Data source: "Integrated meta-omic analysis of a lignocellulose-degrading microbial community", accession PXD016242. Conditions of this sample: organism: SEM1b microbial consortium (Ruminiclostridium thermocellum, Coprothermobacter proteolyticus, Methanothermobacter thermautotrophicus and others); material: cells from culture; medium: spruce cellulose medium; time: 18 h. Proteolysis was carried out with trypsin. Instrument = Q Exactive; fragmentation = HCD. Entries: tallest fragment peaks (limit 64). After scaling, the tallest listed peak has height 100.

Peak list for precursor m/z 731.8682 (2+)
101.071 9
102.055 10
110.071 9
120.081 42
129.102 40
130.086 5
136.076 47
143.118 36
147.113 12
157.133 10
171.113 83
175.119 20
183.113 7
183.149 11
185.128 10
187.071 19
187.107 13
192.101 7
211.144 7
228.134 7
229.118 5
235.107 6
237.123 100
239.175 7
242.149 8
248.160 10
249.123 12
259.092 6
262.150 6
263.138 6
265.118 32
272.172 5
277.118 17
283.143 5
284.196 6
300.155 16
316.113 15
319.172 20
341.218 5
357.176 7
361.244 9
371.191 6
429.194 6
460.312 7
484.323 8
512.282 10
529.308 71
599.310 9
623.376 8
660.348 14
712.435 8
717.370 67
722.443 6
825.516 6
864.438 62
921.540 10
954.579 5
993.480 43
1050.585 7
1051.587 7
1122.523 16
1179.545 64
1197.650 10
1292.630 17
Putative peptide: VALGEEFGMPIGSR
Posterior probability: 99%
Chemical formula: C64H103N17O20S
Share of listed intensity explained: 62%
Cleavages seen: 11 of 13
Protein match: Hydrogenase, Fe-only (Cthe_0342, A3DCA1)
Protein's organism: Acetivibrio thermocellus
Observed mass: 1461.722 Da
Stretches of unproven order: V1-A2, P10-I11
Ions assigned:
102.055 E immonium
120.081 F immonium
143.118 a2
157.133 internal AL-CO
171.113 b2
175.119 y1
183.149 internal PI-CO
185.128 internal AL
187.071 internal GE
211.144 internal PI
242.149 internal ALG
249.123 internal EF-CO
259.092 internal EE
262.150 y2
277.118 internal EF
284.196 b3
300.155 internal LGE
316.113 internal GEE
319.172 y3
341.218 b4
371.191 internal ALGE
429.194 internal LGEE
512.282 y5-NH3
529.308 y5
660.348 y6
717.370 y7
864.438 y8
993.480 y9
1122.523 y10
1179.545 y11
1292.630 y12